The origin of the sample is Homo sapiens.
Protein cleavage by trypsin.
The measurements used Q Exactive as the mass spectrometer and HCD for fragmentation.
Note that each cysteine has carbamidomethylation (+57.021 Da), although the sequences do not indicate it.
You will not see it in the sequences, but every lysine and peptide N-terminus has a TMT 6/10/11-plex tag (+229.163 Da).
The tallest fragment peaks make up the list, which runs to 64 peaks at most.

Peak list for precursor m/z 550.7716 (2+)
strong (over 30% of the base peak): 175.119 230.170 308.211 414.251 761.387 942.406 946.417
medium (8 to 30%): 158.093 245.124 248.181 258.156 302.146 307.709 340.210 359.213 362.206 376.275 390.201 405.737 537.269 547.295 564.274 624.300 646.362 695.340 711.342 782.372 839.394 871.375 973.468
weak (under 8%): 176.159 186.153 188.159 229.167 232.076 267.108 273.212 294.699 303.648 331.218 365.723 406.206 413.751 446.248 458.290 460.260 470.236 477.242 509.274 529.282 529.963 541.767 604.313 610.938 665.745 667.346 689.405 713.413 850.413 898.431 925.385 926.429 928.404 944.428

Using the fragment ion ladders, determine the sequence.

The precursor ion at m/z 550.7716 carries charge 2+, so its neutral mass is 1099.529 Da.

y series, read from the C-terminus, beginning at water plus a proton (19.018):
y1 175.119: +156.101 = R
y ion 406.206: +231.087 = a gap, perhaps A + C(+57.02)
y ion 477.242: +71.036 = A
y ion 564.274: +87.032 = S
y ion 711.342: +147.068 = F
Intact peptide (MH+) less the final y ion: 389.19 = C(+57.02) with the terminal +229.16

b series, read from the N-terminus, beginning at a proton (1.007):
b1 390.201: +389.194 = C(+57.02) with the terminal +229.16
b2 537.269: +147.068 = F
b3 624.300: +87.031 = S
b4 695.340: +71.040 = A
b5 782.372: +87.032 = S
b6 839.394: +57.022 = G
b7 926.429: +87.035 = S
From the final b ion to the whole peptide (MH+ minus water): 156.10 = R

With a calculated mass of 1099.528 Da, CFSASGSR is the matched peptide.

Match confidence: 99%
Ion assignments: y(1)-17 (158.093) | y(1) (175.119) | cleaved tag (230.170) | y(2)-17 (245.124) | y(3)-17 (302.146) | a(1) (362.206) | b(1) (390.201) | y(4) (406.206) | y(5) (477.242) | a(2) (509.274) | b(2) (537.269) | precursor-18^2+ (541.767) | y(6) (564.274) | b(3) (624.300) | a(4) (667.346) | b(4) (695.340) | y(7) (711.342) | b(5) (782.372) | b(6) (839.394) | a(7) (898.431) | b(7) (926.429)